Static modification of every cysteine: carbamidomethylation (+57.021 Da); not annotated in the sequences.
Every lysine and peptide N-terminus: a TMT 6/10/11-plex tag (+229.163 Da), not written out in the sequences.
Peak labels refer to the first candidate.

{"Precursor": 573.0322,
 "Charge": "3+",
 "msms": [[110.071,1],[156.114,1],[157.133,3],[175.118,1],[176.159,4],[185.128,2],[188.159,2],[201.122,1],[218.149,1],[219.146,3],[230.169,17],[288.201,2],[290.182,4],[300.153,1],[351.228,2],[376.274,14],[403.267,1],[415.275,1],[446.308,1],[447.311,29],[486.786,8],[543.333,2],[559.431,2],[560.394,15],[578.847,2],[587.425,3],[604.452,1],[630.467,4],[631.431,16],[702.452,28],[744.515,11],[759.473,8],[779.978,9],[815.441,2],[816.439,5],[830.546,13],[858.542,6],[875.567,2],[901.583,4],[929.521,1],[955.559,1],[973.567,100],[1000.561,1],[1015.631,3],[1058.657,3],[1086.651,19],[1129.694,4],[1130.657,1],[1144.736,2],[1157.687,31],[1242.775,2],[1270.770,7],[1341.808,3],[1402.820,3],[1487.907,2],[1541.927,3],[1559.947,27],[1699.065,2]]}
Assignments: 157.133 (int(IA-28)); 185.128 (int(IA)); 230.169 (cleaved tag); 300.153 (int(DIA)); 376.274 (y1); 447.311 (y2); 559.431 (a1); 560.394 (y3); 587.425 (b1); 631.431 (y4); 702.452 (b2); 744.515 (y5); 759.473 (b3); 830.546 (a4); 858.542 (b4); 955.559 (b5-18); 973.567 (b5); 1015.631 (y8); 1058.657 (a6); 1086.651 (b6); 1129.694 (a7); 1130.657 (y9); 1157.687 (b7); 1242.775 (a8); 1270.770 (b8); 1341.808 (b9)
Candidates, best first: {"KDGVDIAIAK": 0.99}
Formula: C69[13C]12H140N15[15N]3O21
Calculated mass: 1716.0754 Da
Mass error: -0.4 ppm
Share of listed intensity explained: 77%
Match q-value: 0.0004

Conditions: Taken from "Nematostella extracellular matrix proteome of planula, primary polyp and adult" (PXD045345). This sample is of Nematostella vectensis origin. The sample: material: decellularized mesoglea (extracellular matrix). Digestion enzyme: trypsin. Data were collected on Q Exactive.